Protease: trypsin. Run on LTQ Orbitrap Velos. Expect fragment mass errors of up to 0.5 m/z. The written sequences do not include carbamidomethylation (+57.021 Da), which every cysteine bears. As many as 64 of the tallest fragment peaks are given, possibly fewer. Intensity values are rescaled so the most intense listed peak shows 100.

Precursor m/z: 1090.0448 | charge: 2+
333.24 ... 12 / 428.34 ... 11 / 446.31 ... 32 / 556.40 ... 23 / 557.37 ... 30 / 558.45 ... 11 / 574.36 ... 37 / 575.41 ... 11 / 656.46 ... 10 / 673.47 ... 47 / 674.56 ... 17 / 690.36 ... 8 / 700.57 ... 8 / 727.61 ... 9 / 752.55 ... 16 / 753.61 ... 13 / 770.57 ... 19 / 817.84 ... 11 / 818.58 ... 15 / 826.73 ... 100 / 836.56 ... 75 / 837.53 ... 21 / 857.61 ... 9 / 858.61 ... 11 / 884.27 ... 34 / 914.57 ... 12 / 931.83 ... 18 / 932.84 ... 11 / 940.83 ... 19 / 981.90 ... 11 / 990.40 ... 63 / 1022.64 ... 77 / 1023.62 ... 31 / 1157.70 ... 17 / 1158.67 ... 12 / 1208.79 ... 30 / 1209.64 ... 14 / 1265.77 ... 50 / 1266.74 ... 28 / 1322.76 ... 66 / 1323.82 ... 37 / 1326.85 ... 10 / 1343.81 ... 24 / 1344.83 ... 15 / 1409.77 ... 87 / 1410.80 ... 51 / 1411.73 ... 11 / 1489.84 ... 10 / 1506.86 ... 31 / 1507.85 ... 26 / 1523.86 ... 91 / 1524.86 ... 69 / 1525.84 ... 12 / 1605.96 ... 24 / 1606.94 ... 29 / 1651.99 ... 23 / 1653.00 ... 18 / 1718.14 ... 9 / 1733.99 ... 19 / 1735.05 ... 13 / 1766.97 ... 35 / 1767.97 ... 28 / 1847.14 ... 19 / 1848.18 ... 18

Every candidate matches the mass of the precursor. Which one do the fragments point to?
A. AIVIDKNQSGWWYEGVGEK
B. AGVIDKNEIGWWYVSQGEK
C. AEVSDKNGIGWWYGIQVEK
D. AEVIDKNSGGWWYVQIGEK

D - AEVIDKNSGGWWYVQIGEK.

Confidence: 0.99
Fragment matches:
333.24	y3
428.34	y4-H2O
446.31	y4
556.40	y5-H2O
557.37	y5-NH3
558.45	y5-NH3 isotope
574.36	y5
575.41	y5 isotope
656.46	b6
673.47	y6
674.56	y6 isotope
752.55	b7-H2O
770.57	b7
818.58	y7-H2O
826.73	y14 2+
836.56	y7
837.53	y7 isotope
857.61	b8
884.27	y15 2+
914.57	b9
940.83	y16 2+
990.40	y17 2+
1022.64	y8
1023.62	y8 isotope
1157.70	b11
1158.67	b11 isotope
1208.79	y9
1209.64	y9 isotope
1265.77	y10
1266.74	y10 isotope
1322.76	y11
1323.82	y11 isotope
1343.81	b12
1344.83	b12 isotope
1409.77	y12
1410.80	y12 isotope
1489.84	b13-NH3
1506.86	b13
1507.85	b13 isotope
1523.86	y13
1524.86	y13 isotope
1605.96	b14
1606.94	b14 isotope
1651.99	y14
1653.00	y14 isotope
1733.99	b15
1735.05	b15 isotope
1766.97	y15
1767.97	y15 isotope
1847.14	b16
1848.18	b16 isotope